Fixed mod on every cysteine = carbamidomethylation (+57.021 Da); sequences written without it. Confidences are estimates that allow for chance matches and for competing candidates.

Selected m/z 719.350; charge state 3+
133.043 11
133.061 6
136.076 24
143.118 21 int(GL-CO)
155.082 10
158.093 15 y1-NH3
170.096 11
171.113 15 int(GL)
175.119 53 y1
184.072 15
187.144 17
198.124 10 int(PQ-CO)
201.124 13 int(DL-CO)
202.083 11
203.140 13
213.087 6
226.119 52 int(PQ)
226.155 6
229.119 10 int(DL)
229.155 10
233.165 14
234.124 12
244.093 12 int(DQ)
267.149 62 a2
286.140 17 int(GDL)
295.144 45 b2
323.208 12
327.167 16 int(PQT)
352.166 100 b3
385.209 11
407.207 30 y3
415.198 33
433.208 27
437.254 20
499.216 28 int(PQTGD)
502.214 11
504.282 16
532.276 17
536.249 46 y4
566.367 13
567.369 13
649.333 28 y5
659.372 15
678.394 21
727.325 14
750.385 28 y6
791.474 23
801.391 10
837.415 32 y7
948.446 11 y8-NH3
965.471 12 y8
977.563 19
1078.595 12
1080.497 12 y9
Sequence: FFGLPQTGDLDQSTIETMR - 99%
Formula: C94H146N24O32S | Explained intensity: 60% | Bond coverage: 10 of 18 | Protein's organism: Equus caballus | Neutral mass: 2155.028 Da | Order not shown by the fragments: L4-L10, T17-M18
Probable second peptide in the scan: GGSASTWLTAFALR/2 at m/z 719.38, with b3 202.08, y6 678.39, y7 791.47, y8 977.56

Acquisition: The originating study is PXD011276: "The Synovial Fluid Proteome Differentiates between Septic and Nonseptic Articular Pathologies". This sample is of Equus caballus origin. Synovial fluid treated with hyaluronidase, low-abundance proteins enriched with ProteoMiner beads, on-bead trypsin digestion with RapiGest; nano-LC C18 2 h gradient, Q Exactive HF positive DDA top12 HCD; Progenesis QI label-free quantification. The sample: material: synovial fluid; health: osteochondrosis; extract: ProteoMiner low-abundance protein enrichment, on-bead tryptic digest. Digestion was done with trypsin.